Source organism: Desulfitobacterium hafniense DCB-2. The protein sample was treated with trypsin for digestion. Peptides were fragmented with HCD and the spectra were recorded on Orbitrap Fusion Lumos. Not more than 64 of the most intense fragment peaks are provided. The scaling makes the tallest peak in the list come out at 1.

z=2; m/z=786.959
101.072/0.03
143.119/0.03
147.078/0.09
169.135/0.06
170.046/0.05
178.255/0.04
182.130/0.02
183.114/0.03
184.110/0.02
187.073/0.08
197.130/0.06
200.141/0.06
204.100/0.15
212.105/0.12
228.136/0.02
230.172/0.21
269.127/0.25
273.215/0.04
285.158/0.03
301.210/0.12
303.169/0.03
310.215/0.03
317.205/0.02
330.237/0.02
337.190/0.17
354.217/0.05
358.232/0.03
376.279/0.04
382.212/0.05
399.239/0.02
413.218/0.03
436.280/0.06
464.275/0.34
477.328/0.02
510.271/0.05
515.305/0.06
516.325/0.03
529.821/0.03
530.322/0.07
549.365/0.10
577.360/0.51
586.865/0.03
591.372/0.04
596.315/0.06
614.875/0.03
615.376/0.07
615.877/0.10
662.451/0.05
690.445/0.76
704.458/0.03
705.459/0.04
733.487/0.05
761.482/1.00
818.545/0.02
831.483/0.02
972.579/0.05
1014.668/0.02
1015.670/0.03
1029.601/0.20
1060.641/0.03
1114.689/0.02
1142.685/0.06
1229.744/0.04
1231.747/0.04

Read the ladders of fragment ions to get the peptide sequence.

Taking the precursor at m/z 786.959 with its charge of 2+, we get a neutral mass of 1571.903 Da.

y series, read from the C-terminus, starting from water plus a proton (19.018):
y1 147.078: +128.060 = Q
y2 204.100: +57.022 = G
y3 303.169: +99.069 = V
From the last y ion to the whole peptide (MH+): 1269.74 = an open gap

b ions: N-terminus first, starting mass one proton (1.007):
b1 301.210: +300.203 = A with the terminal +229.16
b2 464.275: +163.065 = Y
b3 577.360: +113.085 = L/I
b4 690.445: +113.085 = L/I
b5 761.482: +71.037 = A
b7 972.579: +211.097 = a gap that may be N + P (this step gives no order)
b8 1029.601: +57.022 = G
b9 1142.685: +113.084 = L/I

Across the two ladders, b 1142.685 to the complement of y 303.169: 128.06 = Q

Reading, N- to C-terminus: [TMT6plex]-AYLLA[211.097 Da]GLQVGQ (unresolved stretches are given as masses). L stands for leucine or isoleucine, which have the same mass.

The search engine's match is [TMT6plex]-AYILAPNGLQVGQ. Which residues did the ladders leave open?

Gap 211.097 -> PN (211.096)
The whole peptide comes to 1571.887 Da, against 1571.903 measured.

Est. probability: 99%
Ion assignments: {"immonium Q": 101.072, "y1": 147.078, "int(PN-CO)": 184.110, "y2-NH3": 187.073, "int(QV-CO)": 200.141, "y2": 204.100, "int(PN)": 212.105, "int(QV)": 228.136, "intact tag": 230.172, "int(PNG)": 269.127, "a1": 273.215, "y3-H2O": 285.158, "b1": 301.210, "y3": 303.169, "int(PNGL)": 382.212, "y4-H2O": 413.218, "a2": 436.280, "b2": 464.275, "int(PNGLQ)": 510.271, "a3": 549.365, "b3": 577.360, "a4": 662.451, "b4": 690.445, "a5": 733.487, "b5": 761.482, "b7": 972.579, "b8": 1029.601, "a9": 1114.689, "b9": 1142.685}